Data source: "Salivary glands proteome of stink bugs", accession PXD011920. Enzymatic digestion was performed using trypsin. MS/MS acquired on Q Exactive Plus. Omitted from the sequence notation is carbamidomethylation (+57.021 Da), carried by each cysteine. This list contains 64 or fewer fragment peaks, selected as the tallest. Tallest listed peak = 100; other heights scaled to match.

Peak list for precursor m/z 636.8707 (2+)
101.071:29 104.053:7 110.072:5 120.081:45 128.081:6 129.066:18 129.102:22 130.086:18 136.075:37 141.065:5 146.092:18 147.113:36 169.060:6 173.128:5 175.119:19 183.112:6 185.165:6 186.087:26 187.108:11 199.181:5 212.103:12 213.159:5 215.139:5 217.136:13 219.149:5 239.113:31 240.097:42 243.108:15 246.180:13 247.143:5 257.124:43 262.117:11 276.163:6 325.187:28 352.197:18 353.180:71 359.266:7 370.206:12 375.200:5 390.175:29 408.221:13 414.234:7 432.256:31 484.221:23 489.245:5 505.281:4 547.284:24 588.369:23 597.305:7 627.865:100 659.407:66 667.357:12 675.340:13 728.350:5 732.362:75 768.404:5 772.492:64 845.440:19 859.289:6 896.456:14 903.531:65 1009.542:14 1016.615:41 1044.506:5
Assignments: [(147.113, "y1+"), (246.180, "y2+"), (359.266, "y3+"), (588.369, "y5+"), (659.407, "y6+"), (772.492, "y7+"), (903.531, "y8+"), (1016.615, "y9+"), (257.124, "b2+"), (370.206, "b3+"), (129.102, "y1-H2O+"), (130.086, "y1-NH3+"), (239.113, "b2-H2O+"), (240.097, "b2-NH3+"), (352.197, "b3-H2O+"), (353.180, "b3-NH3+"), (484.221, "b4-NH3+"), (597.305, "b5-NH3+"), (667.357, "b6-H2O+"), (768.404, "b7-H2O+"), (896.456, "b8-H2O+"), (1009.542, "b9-H2O+"), (101.071, "a1+"), (627.865, "precursor-H2O++"), (185.165, "int. LV-CO"), (213.159, "int. LV"), (414.234, "int. LATQ"), (104.053, "M immonium")]
Match: QQIMLATQLVK
Estimated confidence: 0.99
Calculated monoisotopic mass: 1271.7271 Da
Precursor error: -0.2 ppm
Share of listed intensity explained: 59%